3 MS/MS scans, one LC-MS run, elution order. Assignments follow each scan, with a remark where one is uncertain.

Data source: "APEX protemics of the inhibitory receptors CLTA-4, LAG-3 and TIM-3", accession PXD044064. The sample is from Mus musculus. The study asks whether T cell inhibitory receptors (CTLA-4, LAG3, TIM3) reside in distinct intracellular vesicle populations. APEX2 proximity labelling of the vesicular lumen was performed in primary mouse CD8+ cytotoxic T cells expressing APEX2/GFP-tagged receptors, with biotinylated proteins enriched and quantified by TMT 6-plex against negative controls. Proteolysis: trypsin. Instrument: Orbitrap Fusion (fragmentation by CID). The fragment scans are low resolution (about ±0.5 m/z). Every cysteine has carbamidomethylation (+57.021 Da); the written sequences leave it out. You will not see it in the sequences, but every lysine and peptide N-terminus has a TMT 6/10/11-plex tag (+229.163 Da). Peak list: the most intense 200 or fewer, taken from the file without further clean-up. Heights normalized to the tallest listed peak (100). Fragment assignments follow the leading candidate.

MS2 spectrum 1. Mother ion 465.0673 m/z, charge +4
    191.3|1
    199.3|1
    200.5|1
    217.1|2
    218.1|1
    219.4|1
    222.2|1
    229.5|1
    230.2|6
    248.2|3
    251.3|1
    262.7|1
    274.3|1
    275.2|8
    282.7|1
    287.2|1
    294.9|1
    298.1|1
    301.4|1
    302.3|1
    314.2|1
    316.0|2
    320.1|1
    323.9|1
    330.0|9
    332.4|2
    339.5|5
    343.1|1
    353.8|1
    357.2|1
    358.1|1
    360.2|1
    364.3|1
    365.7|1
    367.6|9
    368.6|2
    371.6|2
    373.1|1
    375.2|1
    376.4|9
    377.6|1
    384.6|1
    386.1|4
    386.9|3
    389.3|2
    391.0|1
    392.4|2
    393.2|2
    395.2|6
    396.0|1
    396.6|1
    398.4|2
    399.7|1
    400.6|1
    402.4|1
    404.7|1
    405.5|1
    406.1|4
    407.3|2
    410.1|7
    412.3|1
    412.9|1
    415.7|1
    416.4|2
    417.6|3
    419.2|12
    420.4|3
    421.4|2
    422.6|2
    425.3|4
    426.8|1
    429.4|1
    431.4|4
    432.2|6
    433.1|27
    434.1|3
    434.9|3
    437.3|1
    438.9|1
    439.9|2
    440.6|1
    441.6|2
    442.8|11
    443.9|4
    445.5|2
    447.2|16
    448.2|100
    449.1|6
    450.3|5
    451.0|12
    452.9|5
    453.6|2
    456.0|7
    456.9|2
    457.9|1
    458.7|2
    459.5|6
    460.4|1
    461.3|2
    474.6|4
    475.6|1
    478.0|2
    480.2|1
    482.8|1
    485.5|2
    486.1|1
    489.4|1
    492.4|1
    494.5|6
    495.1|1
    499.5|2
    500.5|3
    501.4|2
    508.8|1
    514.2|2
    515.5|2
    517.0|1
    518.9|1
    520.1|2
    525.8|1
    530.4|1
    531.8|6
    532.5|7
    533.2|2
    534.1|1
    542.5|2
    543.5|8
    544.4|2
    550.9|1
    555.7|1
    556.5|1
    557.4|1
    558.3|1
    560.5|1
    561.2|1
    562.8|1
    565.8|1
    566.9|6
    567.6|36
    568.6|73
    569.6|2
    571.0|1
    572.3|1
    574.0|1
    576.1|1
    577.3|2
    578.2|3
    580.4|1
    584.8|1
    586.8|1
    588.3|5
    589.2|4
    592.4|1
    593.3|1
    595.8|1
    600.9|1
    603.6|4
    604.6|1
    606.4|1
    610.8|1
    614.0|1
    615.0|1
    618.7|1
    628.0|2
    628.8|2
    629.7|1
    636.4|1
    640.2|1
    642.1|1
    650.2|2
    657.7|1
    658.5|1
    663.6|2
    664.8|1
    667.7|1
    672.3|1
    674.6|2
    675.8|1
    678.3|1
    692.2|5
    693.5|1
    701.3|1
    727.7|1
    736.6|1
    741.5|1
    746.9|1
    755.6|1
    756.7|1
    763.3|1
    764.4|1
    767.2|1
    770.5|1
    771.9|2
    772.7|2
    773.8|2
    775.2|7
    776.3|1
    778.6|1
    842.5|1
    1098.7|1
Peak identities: b6 3+ 419.2, b7 3+ 442.8, y1 376.4, b2 2+ 330.0, y3 532.5, b7 2+ 663.6, b6 2+ 628.0, y5 674.6, y1 iso1 377.6
Best hit: AKKPAAAGVK
Match probability: 0.55
Also possible: none of these 0.45

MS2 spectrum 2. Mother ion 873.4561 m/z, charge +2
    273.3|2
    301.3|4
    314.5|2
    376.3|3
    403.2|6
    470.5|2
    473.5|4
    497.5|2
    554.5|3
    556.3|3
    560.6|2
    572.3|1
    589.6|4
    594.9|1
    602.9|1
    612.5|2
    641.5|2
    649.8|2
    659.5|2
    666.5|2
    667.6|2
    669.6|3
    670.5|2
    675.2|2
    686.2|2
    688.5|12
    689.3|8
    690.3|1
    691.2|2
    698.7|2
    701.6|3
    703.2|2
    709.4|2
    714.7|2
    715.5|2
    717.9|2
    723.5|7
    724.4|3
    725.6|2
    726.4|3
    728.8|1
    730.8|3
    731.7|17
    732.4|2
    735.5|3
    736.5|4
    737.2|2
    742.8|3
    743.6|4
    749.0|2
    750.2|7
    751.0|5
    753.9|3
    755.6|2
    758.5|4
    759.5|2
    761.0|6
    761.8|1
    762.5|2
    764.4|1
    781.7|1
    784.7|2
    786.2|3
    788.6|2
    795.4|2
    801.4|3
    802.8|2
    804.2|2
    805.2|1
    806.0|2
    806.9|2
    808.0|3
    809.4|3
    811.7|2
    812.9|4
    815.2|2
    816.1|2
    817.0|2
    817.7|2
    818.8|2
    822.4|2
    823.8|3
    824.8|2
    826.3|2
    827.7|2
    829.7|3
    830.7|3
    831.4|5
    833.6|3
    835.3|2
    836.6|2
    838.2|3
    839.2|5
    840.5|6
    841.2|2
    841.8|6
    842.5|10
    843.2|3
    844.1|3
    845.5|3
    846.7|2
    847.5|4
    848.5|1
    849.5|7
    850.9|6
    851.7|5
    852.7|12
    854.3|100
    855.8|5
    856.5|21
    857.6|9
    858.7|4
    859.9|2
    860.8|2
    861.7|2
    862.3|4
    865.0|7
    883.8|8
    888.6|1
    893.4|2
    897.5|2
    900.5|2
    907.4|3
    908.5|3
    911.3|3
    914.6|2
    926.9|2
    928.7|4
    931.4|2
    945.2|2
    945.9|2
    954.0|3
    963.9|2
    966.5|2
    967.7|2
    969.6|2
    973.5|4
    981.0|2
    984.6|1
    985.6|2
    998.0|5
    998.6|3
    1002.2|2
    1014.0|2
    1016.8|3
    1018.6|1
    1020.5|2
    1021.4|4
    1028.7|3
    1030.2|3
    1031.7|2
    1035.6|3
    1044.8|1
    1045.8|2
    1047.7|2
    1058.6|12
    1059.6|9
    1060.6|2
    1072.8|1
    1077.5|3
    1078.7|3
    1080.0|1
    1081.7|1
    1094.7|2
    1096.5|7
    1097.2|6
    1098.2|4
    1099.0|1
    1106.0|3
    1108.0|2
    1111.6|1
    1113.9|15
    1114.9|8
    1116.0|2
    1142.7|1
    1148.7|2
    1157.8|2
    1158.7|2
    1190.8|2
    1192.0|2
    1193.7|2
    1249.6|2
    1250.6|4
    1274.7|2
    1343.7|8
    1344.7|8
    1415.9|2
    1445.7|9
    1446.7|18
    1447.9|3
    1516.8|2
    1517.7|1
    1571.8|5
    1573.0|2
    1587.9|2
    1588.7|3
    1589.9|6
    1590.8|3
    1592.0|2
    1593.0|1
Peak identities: y6 688.5, b8 1058.6, y13 1445.7, b8 iso1 1059.6, b11 1343.7, b11 iso1 1344.7, y3 403.2, b13 1571.8, b1 301.3, b4 554.5, b5 701.6, b3 497.5, b9 1157.8, y11 1249.6, a1 273.3, b13 iso1 1573.0
Best hit: APVGFQNDVADVER
Match probability: 0.90

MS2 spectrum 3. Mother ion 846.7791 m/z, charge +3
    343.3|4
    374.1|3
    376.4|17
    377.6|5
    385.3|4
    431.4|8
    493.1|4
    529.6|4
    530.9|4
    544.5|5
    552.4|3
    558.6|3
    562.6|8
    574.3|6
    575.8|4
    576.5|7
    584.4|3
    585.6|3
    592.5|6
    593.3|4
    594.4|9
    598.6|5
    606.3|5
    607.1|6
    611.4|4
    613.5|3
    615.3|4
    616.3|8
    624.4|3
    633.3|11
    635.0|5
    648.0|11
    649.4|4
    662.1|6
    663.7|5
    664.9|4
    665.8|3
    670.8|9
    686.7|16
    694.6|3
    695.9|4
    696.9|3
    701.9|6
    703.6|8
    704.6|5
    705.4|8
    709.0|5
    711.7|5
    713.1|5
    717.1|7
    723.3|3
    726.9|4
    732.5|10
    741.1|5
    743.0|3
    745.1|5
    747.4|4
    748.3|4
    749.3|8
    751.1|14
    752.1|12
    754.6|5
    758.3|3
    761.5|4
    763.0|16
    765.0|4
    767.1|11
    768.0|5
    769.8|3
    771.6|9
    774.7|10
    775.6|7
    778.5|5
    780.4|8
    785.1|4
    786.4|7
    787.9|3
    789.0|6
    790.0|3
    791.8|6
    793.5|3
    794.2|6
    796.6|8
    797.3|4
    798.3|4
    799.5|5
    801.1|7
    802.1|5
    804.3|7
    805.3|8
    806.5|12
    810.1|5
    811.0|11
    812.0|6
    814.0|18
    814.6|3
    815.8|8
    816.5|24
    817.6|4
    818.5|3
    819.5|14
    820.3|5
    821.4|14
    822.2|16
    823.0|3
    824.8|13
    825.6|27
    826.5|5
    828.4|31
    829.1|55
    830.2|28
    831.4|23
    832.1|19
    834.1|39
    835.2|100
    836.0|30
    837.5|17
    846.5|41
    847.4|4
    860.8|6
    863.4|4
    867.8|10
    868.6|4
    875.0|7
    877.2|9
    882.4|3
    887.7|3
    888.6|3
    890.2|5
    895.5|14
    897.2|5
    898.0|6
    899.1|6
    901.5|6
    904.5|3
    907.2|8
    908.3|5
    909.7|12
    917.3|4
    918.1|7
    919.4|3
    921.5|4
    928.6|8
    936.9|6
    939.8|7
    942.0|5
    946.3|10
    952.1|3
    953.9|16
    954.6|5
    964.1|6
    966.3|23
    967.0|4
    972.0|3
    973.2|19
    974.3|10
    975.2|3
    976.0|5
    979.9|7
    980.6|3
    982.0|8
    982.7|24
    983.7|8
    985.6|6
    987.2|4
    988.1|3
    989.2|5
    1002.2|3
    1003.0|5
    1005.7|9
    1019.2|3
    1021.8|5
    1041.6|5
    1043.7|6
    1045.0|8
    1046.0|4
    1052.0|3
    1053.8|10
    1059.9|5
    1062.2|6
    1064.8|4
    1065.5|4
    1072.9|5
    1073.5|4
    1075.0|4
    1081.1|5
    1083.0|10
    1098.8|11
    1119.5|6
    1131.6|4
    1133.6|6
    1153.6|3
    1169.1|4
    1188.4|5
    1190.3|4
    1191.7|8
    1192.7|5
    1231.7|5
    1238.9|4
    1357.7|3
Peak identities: none
Best hit: not identified